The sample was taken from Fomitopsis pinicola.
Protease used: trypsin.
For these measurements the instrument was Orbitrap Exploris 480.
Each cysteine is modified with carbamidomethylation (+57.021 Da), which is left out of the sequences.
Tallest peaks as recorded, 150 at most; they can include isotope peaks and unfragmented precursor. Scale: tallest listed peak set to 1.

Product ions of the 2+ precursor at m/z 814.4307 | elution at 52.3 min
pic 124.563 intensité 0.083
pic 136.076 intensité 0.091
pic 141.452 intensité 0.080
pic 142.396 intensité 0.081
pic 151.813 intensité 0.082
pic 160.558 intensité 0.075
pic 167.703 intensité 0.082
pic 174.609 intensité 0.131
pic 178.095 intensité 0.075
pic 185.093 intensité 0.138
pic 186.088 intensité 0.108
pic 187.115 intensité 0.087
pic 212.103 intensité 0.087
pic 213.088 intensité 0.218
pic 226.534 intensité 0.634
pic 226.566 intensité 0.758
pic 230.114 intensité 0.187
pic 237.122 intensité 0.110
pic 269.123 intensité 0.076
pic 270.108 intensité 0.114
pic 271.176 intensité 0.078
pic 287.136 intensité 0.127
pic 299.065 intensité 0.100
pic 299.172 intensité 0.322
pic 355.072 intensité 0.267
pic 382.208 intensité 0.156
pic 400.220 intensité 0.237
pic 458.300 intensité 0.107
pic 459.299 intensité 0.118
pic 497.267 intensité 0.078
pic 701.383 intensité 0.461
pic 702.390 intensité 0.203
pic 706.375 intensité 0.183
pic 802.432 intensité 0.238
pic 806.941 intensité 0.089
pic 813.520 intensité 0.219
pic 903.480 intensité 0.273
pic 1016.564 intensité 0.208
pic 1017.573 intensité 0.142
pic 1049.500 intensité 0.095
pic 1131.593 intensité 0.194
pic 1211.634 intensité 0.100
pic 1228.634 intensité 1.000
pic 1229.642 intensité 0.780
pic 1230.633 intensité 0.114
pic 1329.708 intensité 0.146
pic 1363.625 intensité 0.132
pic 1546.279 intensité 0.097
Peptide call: LGQTPDLTTPTDQLK [confident, 99%]
PTMs: none
Calculated monoisotopic mass: 1626.8465 Da
Mass error: +0.2 ppm
Bonds covered: 7 of 14
Protein: Uncharacterized protein (FOMPIDRAFT_124342, S8F960)
Order not fixed by the main ion series: L1-Q3, P10-K15
Matched peaks: [(185.093, "PD-28 internal"), (186.088, "GQ internal"), (212.103, "QT-18 internal"), (213.088, "PD internal"), (230.114, "QT internal"), (269.123, "GQT-18 internal"), (271.176, "a3"), (287.136, "GQT internal"), (299.172, "b3"), (382.208, "b4-18"), (400.220, "b4"), (701.383, "y6"), (702.390, "y6 isotope"), (802.432, "y7"), (903.480, "y8"), (1016.564, "y9"), (1017.573, "y9 isotope"), (1131.593, "y10"), (1228.634, "y11"), (1229.642, "y11 isotope")]